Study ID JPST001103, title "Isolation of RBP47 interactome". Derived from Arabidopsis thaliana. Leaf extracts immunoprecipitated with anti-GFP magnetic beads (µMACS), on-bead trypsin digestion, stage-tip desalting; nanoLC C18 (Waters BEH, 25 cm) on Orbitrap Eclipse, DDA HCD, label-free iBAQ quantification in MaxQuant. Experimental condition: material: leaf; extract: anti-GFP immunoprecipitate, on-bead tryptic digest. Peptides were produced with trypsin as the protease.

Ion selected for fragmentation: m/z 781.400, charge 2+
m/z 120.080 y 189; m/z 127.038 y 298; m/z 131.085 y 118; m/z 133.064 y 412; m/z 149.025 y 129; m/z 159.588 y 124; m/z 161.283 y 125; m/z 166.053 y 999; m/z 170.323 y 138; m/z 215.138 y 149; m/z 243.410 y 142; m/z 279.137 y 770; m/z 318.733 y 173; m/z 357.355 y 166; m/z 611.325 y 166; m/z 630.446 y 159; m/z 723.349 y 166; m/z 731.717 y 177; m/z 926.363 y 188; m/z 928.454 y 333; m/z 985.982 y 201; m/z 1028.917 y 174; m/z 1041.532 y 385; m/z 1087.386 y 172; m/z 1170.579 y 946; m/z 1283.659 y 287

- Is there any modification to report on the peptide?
  Yes, specifically oxidation on M13.

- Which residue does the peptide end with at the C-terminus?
  That is methionine (M).

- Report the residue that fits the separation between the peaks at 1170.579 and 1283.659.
  The two peaks differ by 113.080; this matches leucine or isoleucine (L/I), residue mass 113.084.

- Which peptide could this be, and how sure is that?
  FIVHNTSELELLM[Oxidation] (prob. 99%)

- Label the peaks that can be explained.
  120.080 immonium F; 166.053 y1; 215.138 y2-CH4SO; 279.137 y2; 611.325 b5; 928.454 b8; 1041.532 b9; 1170.579 b10; 1283.659 b11

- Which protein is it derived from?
  Large ribosomal subunit protein eL32y (RPL32B, Q9FHG2), residues 75 to 87.

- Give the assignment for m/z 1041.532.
  The m/z 1041.532 peak is b9, meaning the first 9 residues (FIVHNTSEL), charge 1+.

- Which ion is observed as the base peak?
  Identity of m/z 166.053: y1 - the last residue (M), charge 1+.

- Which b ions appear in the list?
  b5, b8, b9, b10 and b11.